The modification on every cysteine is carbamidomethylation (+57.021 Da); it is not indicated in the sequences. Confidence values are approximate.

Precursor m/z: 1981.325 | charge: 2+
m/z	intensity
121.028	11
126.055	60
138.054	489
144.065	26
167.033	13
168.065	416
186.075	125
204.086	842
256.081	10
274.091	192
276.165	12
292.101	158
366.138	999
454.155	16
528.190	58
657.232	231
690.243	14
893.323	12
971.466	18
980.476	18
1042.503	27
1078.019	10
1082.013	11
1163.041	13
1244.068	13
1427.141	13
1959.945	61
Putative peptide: VCLDCPLLAPLN(HexNAc4Hex5NeuAc2)DTR (90%)
Molecular formula: C158H261N27O85S2
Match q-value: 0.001
Organism: Equus caballus
Precursor neutral mass: 3960.635 Da
Order not fixed by the main ion series: V1-L8, P10-D13, T14-R15
Peaks accounted for:
m/z 138.054: HexNAc fragment
m/z 144.065: HexNAc fragment
m/z 168.065: HexNAc-2H2O
m/z 186.075: HexNAc-H2O
m/z 204.086: HexNAc
m/z 274.091: NeuAc-H2O
m/z 276.165: y(2)
m/z 292.101: NeuAc
m/z 366.138: HexHexNAc
m/z 528.190: Hex2HexNAc
m/z 657.232: HexHexNAcNeuAc
m/z 971.466: b(8)
m/z 980.476: Y1(2+)
m/z 1042.503: b(9)
m/z 1082.013: Y2(2+)
m/z 1163.041: Y3(2+)
m/z 1244.068: Y4(2+)
m/z 1959.945: Y1

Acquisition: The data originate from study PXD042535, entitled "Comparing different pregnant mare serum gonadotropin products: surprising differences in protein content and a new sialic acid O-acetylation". The specimen is from Equus caballus. Conditions of this sample: material: pregnant mare serum gonadotropin product; product: company D. Digested with trypsin. The experiment used Q Exactive as its mass spectrometer.